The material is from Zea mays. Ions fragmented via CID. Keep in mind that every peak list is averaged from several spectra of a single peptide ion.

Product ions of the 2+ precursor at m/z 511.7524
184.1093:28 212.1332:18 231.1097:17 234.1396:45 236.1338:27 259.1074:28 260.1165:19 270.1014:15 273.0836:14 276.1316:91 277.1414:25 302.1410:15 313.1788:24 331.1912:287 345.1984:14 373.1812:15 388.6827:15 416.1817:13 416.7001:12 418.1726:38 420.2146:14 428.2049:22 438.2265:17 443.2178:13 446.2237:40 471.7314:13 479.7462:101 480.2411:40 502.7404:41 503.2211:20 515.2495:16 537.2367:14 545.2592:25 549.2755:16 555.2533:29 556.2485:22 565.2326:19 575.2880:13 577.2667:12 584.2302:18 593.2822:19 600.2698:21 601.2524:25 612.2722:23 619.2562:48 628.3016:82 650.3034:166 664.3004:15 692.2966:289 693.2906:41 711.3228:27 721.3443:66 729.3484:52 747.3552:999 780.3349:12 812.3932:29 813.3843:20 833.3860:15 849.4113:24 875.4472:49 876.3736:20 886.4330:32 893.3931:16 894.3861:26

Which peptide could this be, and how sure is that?
M[Oxidation]KPGFDPSK (confidence 0.99)

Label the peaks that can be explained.
747.3552 (y7) | 692.2966 (b6) | 331.1912 (y3) | 650.3034 (y6) | 479.7462 (precursor-CH4SO++) | 276.1316 (b2) | 628.3016 (b6-CH4SO) | 729.3484 (y7-H2O) | 875.4472 (y8) | 234.1396 (y2) | 502.7404 (precursor-H2O++) | 693.2906 (b6 13C) | 480.2411 (precursor-CH4SO++ 13C) | 446.2237 (y4) | 259.1074 (b2-NH3) | 601.2524 (int PGFDPS) | 313.1788 (y3-H2O) | 428.2049 (y4-H2O) | 503.2211 (precursor-NH3++) | 876.3736 (b8) | 593.2822 (y5) | 212.1332 (b2-CH4SO) | 438.2265 (y8++) | 549.2755 (a5) | 302.1410 (int PGF) | 664.3004 (a6) | 373.1812 (b3) | 577.2667 (b5)

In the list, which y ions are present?
y2, y3, y4, y5, y6, y7 and y8.

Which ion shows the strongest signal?
Peak m/z 747.3552 -> y7: the last 7 residues (PGFDPSK), charge 1+.

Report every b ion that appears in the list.
b2, b3, b5, b6 and b8.

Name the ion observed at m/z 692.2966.
The peak at m/z 692.2966 is the ion b6, which here means the first 6 residues (MKPGFD), charge 1+.